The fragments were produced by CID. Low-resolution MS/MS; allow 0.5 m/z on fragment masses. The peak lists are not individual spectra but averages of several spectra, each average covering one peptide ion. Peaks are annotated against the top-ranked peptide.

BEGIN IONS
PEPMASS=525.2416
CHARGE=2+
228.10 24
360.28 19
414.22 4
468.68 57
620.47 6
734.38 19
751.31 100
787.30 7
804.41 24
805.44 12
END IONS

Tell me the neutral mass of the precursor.
The neutral mass is 1048.469 Da, from (m/z − 1.00728) × 2.

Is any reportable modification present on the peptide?
Yes, the peptide is modified: acetylation on the N-terminus.

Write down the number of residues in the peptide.
The peptide has 9 residues.

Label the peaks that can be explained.
360.28 [y3+], 751.31 [y6+], 468.68 [y8++], 228.10 [b2+], 804.41 [b7+], 620.47 [y5-NH3+], 734.38 [y6-NH3+], 787.30 [b7-NH3+], 805.44 [b7+ isotope]

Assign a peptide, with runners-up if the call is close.
(ac)-ANANYNNAR [99%]

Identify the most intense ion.
The signal at m/z 751.31 corresponds to y6+, namely the last 6 residues (NYNNAR), charge 1+.

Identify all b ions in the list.
b2 and b7.